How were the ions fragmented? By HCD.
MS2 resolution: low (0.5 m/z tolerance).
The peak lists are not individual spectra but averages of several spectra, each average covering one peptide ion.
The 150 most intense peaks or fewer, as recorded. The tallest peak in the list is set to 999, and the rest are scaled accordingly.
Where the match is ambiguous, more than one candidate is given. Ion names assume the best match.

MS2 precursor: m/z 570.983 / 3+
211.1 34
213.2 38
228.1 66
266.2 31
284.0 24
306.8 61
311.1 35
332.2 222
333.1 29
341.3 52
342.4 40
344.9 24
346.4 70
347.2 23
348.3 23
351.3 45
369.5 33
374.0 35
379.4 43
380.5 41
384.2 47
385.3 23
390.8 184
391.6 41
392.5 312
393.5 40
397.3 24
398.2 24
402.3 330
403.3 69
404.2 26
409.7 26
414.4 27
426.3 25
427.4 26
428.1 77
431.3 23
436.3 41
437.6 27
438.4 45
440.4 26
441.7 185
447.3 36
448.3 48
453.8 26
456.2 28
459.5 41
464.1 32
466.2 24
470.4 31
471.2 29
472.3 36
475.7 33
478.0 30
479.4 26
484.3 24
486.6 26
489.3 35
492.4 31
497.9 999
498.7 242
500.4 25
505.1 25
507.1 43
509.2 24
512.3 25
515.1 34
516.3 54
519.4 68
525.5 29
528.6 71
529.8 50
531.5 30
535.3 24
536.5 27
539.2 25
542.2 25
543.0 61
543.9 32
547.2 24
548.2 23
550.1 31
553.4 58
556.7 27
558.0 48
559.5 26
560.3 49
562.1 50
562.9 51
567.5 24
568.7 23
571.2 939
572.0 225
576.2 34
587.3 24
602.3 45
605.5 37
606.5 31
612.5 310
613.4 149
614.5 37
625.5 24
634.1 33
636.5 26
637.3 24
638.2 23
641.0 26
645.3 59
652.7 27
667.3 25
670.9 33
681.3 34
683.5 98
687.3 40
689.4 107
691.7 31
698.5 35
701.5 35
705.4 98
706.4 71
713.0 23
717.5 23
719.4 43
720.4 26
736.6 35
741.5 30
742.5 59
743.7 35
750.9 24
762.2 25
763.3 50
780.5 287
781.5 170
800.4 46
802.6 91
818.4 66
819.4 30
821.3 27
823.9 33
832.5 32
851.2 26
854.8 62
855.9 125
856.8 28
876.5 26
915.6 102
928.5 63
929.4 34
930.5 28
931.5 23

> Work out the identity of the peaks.
402.3 y4+, 612.5 y6+, 683.5 y7+, 780.5 y8+, 390.8 y8++, 705.4 b6+, 818.4 b7+, 403.3 y4+ M+1, 613.4 y6+ M+1, 781.5 y8+ M+1, 819.4 b7+ M+1

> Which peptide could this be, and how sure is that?
VVM(ox)TEELLPAPIPASK - 99%

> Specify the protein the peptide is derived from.
Enterobactin synthase component B (entB, P0ADI4), residues 200 to 215.